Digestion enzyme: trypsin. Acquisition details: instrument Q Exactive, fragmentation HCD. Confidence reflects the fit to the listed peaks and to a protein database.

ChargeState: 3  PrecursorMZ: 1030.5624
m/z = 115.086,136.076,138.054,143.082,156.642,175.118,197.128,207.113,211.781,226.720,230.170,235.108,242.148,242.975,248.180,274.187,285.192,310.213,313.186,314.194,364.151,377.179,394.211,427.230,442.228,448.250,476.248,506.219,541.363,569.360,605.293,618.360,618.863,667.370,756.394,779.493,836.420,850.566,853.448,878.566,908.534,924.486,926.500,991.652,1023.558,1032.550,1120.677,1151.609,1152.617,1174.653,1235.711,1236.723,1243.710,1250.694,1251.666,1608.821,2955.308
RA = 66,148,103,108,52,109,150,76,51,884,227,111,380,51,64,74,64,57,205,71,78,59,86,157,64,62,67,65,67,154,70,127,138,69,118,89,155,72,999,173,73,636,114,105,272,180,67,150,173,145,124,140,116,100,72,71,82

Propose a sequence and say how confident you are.
AAVAYEPNK[TMT6plex]PLVIEDVQVAPPQAGEVR
Confidence: 99%

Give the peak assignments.
a(2) (115.086) | imm(Y) (136.076) | b(2) (143.082) | y(1) (175.118) | internal-AY-28 (207.113) | cleaved tag (230.170) | internal-AY (235.108) | b(3) (242.148) | y(2) (274.187) | a(4) (285.192) | internal-PLV (310.213) | b(4) (313.186) | b(4) M+1 (314.194) | internal-AYE (364.151) | internal-APPQ (394.211) | y(8)^2+ (427.230) | internal-DVQV (442.228) | a(5) (448.250) | b(5) (476.248) | internal-PNK[TMT6plex] (569.360) | b(6) (605.293) | internal-PLVIED (667.370) | y(7) (756.394) | internal-PNK[TMT6plex]PL (779.493) | y(8)-17 (836.420) | y(8) (853.448) | internal-PNK[TMT6plex]PLV (878.566) | y(9) (924.486) | y(10) (1023.558) | y(11) (1151.609) | y(11) M+1 (1152.617) | y(12) (1250.694)